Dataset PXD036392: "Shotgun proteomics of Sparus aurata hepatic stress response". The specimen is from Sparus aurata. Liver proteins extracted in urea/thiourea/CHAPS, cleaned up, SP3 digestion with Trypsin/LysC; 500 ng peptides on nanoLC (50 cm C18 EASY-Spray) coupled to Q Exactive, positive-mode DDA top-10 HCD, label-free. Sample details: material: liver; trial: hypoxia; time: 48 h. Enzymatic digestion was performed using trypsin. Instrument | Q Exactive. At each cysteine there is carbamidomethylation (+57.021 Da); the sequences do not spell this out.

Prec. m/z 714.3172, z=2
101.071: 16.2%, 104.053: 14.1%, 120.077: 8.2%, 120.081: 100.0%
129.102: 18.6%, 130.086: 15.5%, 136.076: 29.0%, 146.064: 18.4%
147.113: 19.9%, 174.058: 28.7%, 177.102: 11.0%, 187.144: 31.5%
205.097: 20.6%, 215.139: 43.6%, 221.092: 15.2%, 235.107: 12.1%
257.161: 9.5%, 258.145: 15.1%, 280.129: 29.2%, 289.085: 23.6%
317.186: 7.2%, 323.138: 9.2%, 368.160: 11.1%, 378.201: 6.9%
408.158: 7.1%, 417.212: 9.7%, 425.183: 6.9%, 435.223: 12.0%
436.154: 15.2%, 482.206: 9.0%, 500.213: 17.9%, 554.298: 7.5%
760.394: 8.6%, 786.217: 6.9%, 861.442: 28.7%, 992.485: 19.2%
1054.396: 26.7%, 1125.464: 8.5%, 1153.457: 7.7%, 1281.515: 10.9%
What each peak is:
101.071,imm. Q
104.053,imm. M
120.081,imm. F
129.102,y1-18
130.086,y1-17
146.064,a1
147.113,y1
174.058,b1
257.161,y2-18
258.145,y2-17
289.085,b2
408.158,a3
436.154,b3
760.394,y6
861.442,y7
992.485,y8
1054.396,b8
1125.464,a9
1153.457,b9
1281.515,b10
Call: [+42.0106]-MDFMTDRDVQK (0.99)
Theoretical neutral mass: 1426.6221 Da
Precursor error: -1.6 ppm
Matched intensity: 57%
Source protein: Phytanoyl-CoA dioxygenase domain-containing protein 1 (PHYHD1, A0A671W6A2)
Residues: 1-11
Taxon: Sparus aurata